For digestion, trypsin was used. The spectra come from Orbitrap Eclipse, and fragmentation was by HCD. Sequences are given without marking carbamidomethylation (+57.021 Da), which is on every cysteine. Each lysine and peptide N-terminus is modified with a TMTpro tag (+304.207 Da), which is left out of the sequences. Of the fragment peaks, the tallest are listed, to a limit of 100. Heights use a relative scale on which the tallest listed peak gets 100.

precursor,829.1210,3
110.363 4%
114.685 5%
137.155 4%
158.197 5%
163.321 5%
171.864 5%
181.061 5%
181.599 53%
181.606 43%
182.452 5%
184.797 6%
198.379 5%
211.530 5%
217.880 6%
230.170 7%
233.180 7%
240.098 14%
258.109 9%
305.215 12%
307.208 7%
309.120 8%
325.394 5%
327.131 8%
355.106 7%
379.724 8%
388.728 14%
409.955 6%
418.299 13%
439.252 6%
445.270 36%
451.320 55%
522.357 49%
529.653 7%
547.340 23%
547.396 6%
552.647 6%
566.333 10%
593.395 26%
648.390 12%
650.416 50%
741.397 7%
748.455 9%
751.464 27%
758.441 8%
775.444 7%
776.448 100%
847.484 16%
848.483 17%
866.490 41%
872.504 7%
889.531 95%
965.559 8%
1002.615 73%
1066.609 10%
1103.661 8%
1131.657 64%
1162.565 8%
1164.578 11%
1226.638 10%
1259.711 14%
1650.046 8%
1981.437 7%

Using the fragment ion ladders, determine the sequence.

The precursor's neutral mass is 2484.341 Da, given m/z 829.1210 and charge 3+.

y ions, from the C-terminus, starting at water plus a proton (19.018):
y1 451.320: +432.302 = K(+304.21)
y2 522.357: +71.037 = A
y3 593.395: +71.038 = A
y4 650.416: +57.021 = G
y5 751.464: +101.048 = T
y6 866.490: +115.026 = D
y7 965.559: +99.069 = V
y8 1066.609: +101.050 = T
y9 1226.638: +160.029 = C(+57.02)
Mass difference, last y ion to MH+: 1258.71 = residues left unassigned

We read the b series from the N-terminus, starting from a proton (1.007):
b1 418.299: +417.292 = L/I with the terminal +304.21
b2 547.340: +129.041 = E
b3 648.390: +101.050 = T
b4 776.448: +128.058 = Q
b5 889.531: +113.083 = L/I
b6 1002.615: +113.084 = L/I
b7 1131.657: +129.042 = E
b8 1259.711: +128.054 = Q

The match is LETQLLEQCTVDTGAAK (calculated mass 2484.339 Da). The masses do not tell L from I, so that choice is not read from the ladders.

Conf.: very strong, 99%
Labelled peaks:
240.098  internal EQ-H2O
258.109  internal EQ
305.215  cleaved tag
418.299  b1
451.320  y1
522.357  y2
547.340  b2
593.395  y3
648.390  b3
650.416  y4
748.455  a4
751.464  y5
758.441  b4-H2O
776.448  b4
848.483  y6-H2O
866.490  y6
872.504  b5-NH3
889.531  b5
965.559  y7
1002.615  b6
1066.609  y8
1103.661  a7
1131.657  b7
1226.638  y9
1259.711  b8